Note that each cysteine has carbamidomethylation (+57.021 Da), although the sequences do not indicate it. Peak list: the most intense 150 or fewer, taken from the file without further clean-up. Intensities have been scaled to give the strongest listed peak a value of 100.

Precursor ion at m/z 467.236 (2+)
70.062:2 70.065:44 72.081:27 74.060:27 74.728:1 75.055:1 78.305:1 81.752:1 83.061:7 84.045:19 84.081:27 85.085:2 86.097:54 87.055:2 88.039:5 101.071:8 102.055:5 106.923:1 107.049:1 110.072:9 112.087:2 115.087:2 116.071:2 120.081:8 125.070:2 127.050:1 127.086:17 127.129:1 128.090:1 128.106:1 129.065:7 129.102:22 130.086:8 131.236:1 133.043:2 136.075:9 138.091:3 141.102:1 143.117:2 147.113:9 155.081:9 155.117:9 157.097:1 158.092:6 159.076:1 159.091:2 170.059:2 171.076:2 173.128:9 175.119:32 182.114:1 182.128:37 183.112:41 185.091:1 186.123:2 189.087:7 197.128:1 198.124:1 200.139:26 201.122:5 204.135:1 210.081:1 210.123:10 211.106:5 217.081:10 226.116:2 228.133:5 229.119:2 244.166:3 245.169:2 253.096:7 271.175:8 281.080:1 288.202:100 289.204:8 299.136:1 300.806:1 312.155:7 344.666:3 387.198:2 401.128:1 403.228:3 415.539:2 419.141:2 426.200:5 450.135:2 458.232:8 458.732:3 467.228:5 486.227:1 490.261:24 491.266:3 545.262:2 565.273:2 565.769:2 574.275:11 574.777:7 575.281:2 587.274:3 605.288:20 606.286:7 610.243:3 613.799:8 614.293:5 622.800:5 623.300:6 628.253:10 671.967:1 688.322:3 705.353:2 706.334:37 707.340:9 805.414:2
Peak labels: y1 = 175.119, y2 = 288.202, y3 = 403.228, y4 = 490.261, y5 = 605.288, y6 = 706.334, b2 = 228.133, y1-NH3 = 158.092, y2-NH3 = 271.175, y5-H2O = 587.274, y6-H2O = 688.322, y6-H2O(2+) = 344.666, b2-H2O = 210.123, b2-NH3 = 211.106, b3-NH3 = 312.155, b4-H2O = 426.200, b6-H2O = 628.253, a1 = 101.071, a2 = 200.139, p-H2O(2+) = 458.232, int(VT-CO) = 173.128, int(VT-H2O) = 183.112, int(TD-CO) = 189.087, int(VT) = 201.122, int(TD) = 217.081, int(DI) = 229.119, int(TDSD) = 419.141, immonium V = 72.081, immonium T = 74.060, immonium Q-NH3 = 84.045, immonium L/I = 86.097, immonium D = 88.039, immonium R-NH3 = 112.087, y2 13C = 289.204, p-H2O(2+) 13C = 458.732, y4 13C = 491.266, y6 13C = 707.340
Top candidate: QVTDSDIR
Confidence: 0.99
Alternatives: nothing close
Modified residues: none
Calculated monoisotopic mass: 932.4563 Da
Explained intensity: 60%
Backbone bonds with an ion: 6 of 7
Order not fixed by the main ion series: Q1-V2

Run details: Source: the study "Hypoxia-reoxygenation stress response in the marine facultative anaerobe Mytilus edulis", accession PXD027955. Source species: Mytilus edulis. Sample details: material: digestive gland mitochondria; extract: phosphoprotein enrichment; treatment: hypoxia-reoxygenation (10 min anoxia, 15 min reoxygenation). The protease used was trypsin. MS instrument: Q Exactive.